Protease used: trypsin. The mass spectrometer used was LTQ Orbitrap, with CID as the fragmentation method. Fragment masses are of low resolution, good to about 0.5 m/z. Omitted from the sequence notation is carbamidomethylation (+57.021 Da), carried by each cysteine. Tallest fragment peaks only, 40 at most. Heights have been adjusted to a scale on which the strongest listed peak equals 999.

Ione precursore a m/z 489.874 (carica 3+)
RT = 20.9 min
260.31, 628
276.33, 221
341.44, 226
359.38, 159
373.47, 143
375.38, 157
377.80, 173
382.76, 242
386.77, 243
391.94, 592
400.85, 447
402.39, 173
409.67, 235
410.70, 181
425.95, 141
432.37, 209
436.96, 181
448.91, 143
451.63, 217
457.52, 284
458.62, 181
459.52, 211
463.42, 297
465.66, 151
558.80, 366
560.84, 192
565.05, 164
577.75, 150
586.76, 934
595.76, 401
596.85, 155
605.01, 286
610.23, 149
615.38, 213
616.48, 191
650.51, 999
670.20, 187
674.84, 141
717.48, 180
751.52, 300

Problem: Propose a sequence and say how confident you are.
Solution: TTHFETTCDDIK
Confidence: fairly confident, 95%

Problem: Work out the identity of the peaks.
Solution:
- 260.31: y2 +IK
- 375.38: y3 +D
- 650.51: y5 +CD
- 751.52: y6 +T
- 565.05: y9++ +FET
- 717.48: b6
- 359.38: b6++
- 605.01: b10++
- 400.85: b7-H2O++

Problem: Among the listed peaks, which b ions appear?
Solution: b6 and b10.

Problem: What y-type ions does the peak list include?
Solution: y2, y3, y5, y6 and y9.

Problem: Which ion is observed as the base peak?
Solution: m/z 650.51 = y5; the last 5 residues (CDDIK), charge 1+.